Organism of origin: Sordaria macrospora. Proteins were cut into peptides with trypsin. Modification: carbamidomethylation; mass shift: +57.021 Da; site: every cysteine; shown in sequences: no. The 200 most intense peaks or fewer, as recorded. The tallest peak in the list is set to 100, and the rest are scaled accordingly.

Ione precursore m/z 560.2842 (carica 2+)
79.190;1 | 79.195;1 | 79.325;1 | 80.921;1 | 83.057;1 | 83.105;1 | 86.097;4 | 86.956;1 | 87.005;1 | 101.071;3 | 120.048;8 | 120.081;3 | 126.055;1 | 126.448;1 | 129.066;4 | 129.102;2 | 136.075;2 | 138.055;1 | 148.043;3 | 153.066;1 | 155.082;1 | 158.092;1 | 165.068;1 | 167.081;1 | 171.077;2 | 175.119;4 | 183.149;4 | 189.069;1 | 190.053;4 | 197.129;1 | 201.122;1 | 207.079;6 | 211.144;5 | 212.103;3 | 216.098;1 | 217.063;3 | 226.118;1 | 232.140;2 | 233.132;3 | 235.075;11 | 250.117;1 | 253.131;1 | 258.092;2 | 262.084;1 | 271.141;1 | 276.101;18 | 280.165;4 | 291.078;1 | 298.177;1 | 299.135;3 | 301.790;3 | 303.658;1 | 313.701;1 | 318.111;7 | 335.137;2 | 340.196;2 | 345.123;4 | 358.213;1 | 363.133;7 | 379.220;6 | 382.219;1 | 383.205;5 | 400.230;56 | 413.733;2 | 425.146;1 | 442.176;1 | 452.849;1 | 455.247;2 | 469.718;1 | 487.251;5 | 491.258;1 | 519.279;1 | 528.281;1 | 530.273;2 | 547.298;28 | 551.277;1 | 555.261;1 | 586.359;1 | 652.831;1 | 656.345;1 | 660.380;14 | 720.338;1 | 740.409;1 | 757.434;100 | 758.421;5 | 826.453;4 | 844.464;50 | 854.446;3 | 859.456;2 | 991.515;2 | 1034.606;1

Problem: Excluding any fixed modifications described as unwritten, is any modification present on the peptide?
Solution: Yes, it carries oxidation on M3.

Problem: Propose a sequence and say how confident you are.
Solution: GAM(+15.99)SPLFPAGR - 0.99

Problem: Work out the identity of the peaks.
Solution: L/I immonium (86.097), a2 (101.071), F immonium (120.081), b2 (129.066), y1-17 (158.092), y1 (175.119), int(PL-28) (183.149), int(M(+15.99)S-28) (207.079), int(PL) (211.144), b3-64 (212.103), int(M(+15.99)S-18) (217.063), int(PAG) (226.118), y2 (232.140), int(M(+15.99)S) (235.075), b3-18 (258.092), b3 (276.101), int(SPL-18) (280.165), int(SPL) (298.177), b4-64 (299.135), a4 (335.137), b4-18 (345.123), int(PLF) (358.213), b4 (363.133), y7^2+ (379.220), y4-18 (382.219), y4-17 (383.205), y4 (400.230), y8-18^2+ (413.733), b5-18 (442.176), y9-18^2+ (487.251), parent-64^2+ (528.281), y5-17 (530.273), y5 (547.298), parent-18^2+ (551.277), b6-18 (555.261), y6 (660.380), b7 (720.338), y7-17 (740.409), y7 (757.434), y8-18 (826.453), y8 (844.464)